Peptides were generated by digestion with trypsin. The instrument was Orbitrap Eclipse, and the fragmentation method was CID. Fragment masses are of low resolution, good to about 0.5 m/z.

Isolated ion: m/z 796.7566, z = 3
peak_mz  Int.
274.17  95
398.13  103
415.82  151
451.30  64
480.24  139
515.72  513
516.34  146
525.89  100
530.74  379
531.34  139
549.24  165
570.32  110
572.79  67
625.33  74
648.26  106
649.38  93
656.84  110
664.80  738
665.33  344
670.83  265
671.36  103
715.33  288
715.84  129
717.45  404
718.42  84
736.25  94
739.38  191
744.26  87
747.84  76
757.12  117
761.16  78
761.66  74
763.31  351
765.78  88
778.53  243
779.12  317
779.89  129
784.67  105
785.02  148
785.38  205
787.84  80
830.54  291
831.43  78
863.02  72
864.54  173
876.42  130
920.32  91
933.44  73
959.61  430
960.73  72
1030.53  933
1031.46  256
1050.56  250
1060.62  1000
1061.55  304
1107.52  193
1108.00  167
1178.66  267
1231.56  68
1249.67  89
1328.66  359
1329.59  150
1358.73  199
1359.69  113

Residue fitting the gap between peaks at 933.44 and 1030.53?
A gap of 97.09 fits proline (P), residue mass 97.05.

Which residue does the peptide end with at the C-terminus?
That is arginine (R).

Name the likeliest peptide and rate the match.
(tmtpro)-LLWIETPSNPGLDVC(cam)DVR, confident

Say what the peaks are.
274.17 y2
515.72 y9(2+)
531.34 b2
549.24 y4
572.79 y10(2+)
648.26 y5
664.80 y12(2+)
670.83 b9-H2O(2+)
715.33 y13(2+)
717.45 b3
718.42 b3+i
747.84 b11-H2O(2+)
757.12 b11(2+)
763.31 y6
830.54 b4
831.43 b4+i
876.42 y7
933.44 y8
959.61 b5
960.73 b5+i
1030.53 y9
1031.46 y9+i
1060.62 b6
1061.55 b6+i
1107.52 b17(2+)
1231.56 y11
1328.66 y12
1329.59 y12+i
1358.73 b9
1359.69 b9+i

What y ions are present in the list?
y2, y4, y5, y6, y7, y8, y9, y10, y11, y12 and y13.

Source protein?
Cystathionine gamma-lyase (J4032_36380, A0ABY3WY39), residues 153 to 170 (other genes whose proteins hold it: 1).

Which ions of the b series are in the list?
b2, b3, b4, b5, b6, b9, b11 and b17.